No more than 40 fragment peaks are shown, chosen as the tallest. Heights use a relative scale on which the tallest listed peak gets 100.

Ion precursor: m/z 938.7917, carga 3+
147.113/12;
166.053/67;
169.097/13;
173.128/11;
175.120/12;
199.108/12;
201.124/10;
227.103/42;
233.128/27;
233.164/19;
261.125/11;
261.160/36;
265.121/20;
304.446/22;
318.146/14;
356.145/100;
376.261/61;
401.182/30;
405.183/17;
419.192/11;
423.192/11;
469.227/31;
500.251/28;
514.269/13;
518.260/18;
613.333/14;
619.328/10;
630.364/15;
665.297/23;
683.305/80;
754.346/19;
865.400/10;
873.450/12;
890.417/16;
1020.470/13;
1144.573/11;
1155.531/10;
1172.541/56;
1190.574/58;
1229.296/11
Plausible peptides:
1. IFVGNVDGADTTPEELAALFAPYGTVM[Oxidation], 90%
Modified residues: oxidation on M27
Molecular formula: C127H192N28O42S
Precursor error: +2.2 ppm
Matched intensity: 66%
Backbone bonds with an ion: 9 of 26
Protein match: RNA-binding protein 14 (RBM14, Q96PK6)
Species: Homo sapiens
Precursor neutral mass: 2813.353 Da
Specificity: one end was not made by the enzyme
Stretches of unproven order: I1-F2, V3-V6, D7-A9, D10-T12, P13-F20, P22-Y23, G24-T25
Assignments: 166.053 y1 | 169.097 internal AP | 199.108 internal TP | 201.124 y2-CH4SO | 227.103 internal PE | 233.128 internal PY-CO | 233.164 a2 | 261.125 internal PY | 261.160 b2 | 265.121 y2 | 318.146 internal PYG | 356.145 internal PEE | 405.183 y4-H2O | 419.192 internal PYGT | 423.192 y4 | 514.269 b5-NH3 | 518.260 internal PYGTV | 613.333 b6-NH3 | 630.364 b6 | 665.297 y6-H2O | 683.305 y6 | 754.346 y7 | 873.450 b9 | 1190.574 b12

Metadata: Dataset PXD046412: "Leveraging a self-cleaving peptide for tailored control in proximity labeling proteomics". Biological source: Homo sapiens. The digest was prepared with trypsin. Instrument: Q Exactive HF. The software merged each recognised isotope cluster into one peak at charge 1.